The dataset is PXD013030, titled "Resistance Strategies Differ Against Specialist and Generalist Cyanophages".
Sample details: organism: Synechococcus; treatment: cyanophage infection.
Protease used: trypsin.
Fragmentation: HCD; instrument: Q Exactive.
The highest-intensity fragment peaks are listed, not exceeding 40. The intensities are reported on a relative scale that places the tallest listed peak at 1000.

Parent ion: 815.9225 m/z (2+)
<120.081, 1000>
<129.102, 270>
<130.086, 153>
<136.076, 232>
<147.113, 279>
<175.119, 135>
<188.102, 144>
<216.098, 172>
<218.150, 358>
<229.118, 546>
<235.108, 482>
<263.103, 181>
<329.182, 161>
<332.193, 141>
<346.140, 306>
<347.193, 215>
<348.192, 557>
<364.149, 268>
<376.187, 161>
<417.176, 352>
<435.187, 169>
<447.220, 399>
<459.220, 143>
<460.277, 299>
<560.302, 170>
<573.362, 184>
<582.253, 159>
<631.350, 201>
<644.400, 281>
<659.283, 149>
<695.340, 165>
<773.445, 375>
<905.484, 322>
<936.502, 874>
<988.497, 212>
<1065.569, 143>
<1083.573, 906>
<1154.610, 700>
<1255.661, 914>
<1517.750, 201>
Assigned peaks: 147.113: y(1) | 218.150: y(2) | 347.193: y(3) | 460.277: y(4) | 573.362: y(5) | 644.400: y(6) | 773.445: y(7) | 936.502: y(8) | 1083.573: y(9) | 1154.610: y(10) | 1255.661: y(11) | 1517.750: y(13) | 229.118: b(2) | 376.187: b(3) | 695.340: b(6) | 129.102: y(1)-18 | 130.086: y(1)-17 | 329.182: y(3)-18 | 1065.569: y(9)-18 | 459.220: b(4)-18 | 348.192: a(3) | 235.108: int(N(+0.98)F-28) | 263.103: int(N(+0.98)F) | 346.140: int(N(+0.98)FT-18) | 364.149: int(N(+0.98)FT) | 435.187: int(N(+0.98)FTA) | 120.081: F immonium | 136.076: Y immonium
Suggested sequence: LN(+0.98)FTAFYEALLEAK, 99%
Theoretical neutral mass: 1629.8290 Da; Error: +0.9 ppm; Intensity explained: 80%; Cleavages seen: 13 of 13